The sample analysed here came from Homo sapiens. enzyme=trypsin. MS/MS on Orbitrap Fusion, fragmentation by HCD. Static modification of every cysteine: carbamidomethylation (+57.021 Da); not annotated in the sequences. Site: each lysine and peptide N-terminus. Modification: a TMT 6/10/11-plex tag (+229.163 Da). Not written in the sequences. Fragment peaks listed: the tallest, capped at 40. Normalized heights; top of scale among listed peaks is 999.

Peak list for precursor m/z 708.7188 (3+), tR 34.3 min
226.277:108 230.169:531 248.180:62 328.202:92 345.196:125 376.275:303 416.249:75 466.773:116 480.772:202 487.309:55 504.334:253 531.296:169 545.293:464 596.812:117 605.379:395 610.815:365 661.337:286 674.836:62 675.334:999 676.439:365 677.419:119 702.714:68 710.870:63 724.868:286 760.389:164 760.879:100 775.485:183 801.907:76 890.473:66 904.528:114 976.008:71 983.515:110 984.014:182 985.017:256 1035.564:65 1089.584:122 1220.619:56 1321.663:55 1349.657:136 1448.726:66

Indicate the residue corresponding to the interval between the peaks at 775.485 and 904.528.
With a residue mass of 129.043, glutamate (E) matches the gap of 129.043.

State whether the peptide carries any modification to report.
Modifications to report: none.

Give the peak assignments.
* 376.28 = y1 +K
* 504.33 = y2 +Q
* 605.38 = y3 +T
* 775.49 = y5 +VA
* 904.53 = y6 +E
* 1035.56 = y7 +M
* 890.47 = y11(2+)
* 345.20 = b1 +D
* 416.25 = b3(2+) +KE
* 480.77 = b4(2+) +E
* 1089.58 = b5 +E
* 545.29 = b5(2+)
* 1220.62 = b6 +M
* 610.82 = b6(2+)
* 1349.66 = b7 +E
* 675.33 = b7(2+)
* 1448.73 = b8 +V
* 724.87 = b8(2+)
* 760.39 = b9(2+) +A
* 487.31 = y2-NH3
* 801.91 = b10-H2O(2+)
* 1321.66 = a7
* 702.71 = p-H2O(3+)
* 230.17 = whole tag

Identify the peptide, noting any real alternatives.
1) DKEEEMEVATQK - 0.99

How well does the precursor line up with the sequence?
The theoretical value, m/z 708.7202, yields a relative error of -2.0 ppm.

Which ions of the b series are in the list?
b1, b3, b4, b5, b6, b7, b8 and b9.

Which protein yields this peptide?
Serine/threonine-protein kinase MRCK beta (CDC42BPB, Q9Y5S2), residues 600 to 611.

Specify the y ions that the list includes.
y1, y2, y3, y5, y6, y7 and y11.